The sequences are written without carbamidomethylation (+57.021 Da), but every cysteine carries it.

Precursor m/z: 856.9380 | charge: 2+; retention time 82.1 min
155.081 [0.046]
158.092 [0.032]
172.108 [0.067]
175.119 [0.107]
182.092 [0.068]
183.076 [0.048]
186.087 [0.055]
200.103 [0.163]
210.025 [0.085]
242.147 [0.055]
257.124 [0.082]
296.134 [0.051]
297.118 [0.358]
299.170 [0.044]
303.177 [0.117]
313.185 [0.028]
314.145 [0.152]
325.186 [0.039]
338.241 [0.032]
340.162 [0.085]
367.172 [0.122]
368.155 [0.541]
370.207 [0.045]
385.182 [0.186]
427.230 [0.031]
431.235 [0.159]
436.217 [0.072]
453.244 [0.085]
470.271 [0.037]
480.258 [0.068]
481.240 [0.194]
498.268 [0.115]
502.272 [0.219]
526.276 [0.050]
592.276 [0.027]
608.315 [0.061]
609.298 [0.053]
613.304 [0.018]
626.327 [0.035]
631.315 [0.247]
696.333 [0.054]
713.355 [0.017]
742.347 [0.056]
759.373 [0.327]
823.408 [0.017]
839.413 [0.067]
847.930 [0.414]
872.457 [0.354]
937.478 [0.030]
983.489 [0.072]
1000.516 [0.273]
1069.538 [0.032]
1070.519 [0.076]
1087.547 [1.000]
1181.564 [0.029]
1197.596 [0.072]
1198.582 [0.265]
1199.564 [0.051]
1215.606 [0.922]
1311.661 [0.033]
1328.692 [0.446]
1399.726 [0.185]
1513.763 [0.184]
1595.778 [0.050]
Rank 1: QANALQSQLQEAQQR
Certainty: very strong
Modified residues: none
Theoretical neutral mass: 1711.8602 Da
Precursor error: +0.8 ppm
Explained intensity: 91%
Neutral mass: 1711.861 Da
Explained peaks:
155.081 [0.046] "n/a"
158.092 [0.032] "y1-NH3"
172.108 [0.067] "a2"
175.119 [0.107] "y1"
182.092 [0.068] "b2-H2O"
183.076 [0.048] "b2-NH3"
186.087 [0.055] "AN internal"
200.103 [0.163] "b2"
210.025 [0.085] "n/a"
242.147 [0.055] "LQ internal"
257.124 [0.082] "QQ internal"
296.134 [0.051] "b3-H2O"
297.118 [0.358] "b3-NH3"
299.170 [0.044] "NAL internal"
303.177 [0.117] "y2"
313.185 [0.028] "ALQ internal"
314.145 [0.152] "b3"
325.186 [0.039] "n/a"
338.241 [0.032] "n/a"
340.162 [0.085] "n/a"
367.172 [0.122] "b4-H2O"
368.155 [0.541] "b4-NH3"
370.207 [0.045] "QLQ internal"
385.182 [0.186] "b4"
427.230 [0.031] "NALQ internal"
431.235 [0.159] "y3"
436.217 [0.072] "n/a"
453.244 [0.085] "n/a"
470.271 [0.037] "a5"
480.258 [0.068] "b5-H2O"
481.240 [0.194] "b5-NH3"
498.268 [0.115] "b5"
502.272 [0.219] "y4"
526.276 [0.050] "n/a"
592.276 [0.027] "n/a"
608.315 [0.061] "n/a"
609.298 [0.053] "b6-NH3"
613.304 [0.018] "y5-H2O"
626.327 [0.035] "b6"
631.315 [0.247] "y5"
696.333 [0.054] "b7-NH3"
713.355 [0.017] "b7"
742.347 [0.056] "y6-NH3"
759.373 [0.327] "y6"
823.408 [0.017] "b8-H2O"
839.413 [0.067] "n/a"
847.930 [0.414] "parent-H2O++"
872.457 [0.354] "y7"
937.478 [0.030] "b9-NH3"
983.489 [0.072] "y8-NH3"
1000.516 [0.273] "y8"
1069.538 [0.032] "y9-H2O"
1070.519 [0.076] "y9-NH3"
1087.547 [1.000] "y9"
1181.564 [0.029] "n/a"
1197.596 [0.072] "y10-H2O"
1198.582 [0.265] "y10-NH3"
1199.564 [0.051] "n/a"
1215.606 [0.922] "y10"
1311.661 [0.033] "y11-NH3"
1328.692 [0.446] "y11"
1399.726 [0.185] "y12"
1513.763 [0.184] "y13"
1595.778 [0.050] "n/a"

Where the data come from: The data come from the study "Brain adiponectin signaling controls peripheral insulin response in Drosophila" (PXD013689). In terms of species, the sample is from Drosophila melanogaster. Experimental condition: material: whole larvae lysate; extract: anti-Myc immunoprecipitation. The peptides come from proteins digested with trypsin. Measured on Q Exactive.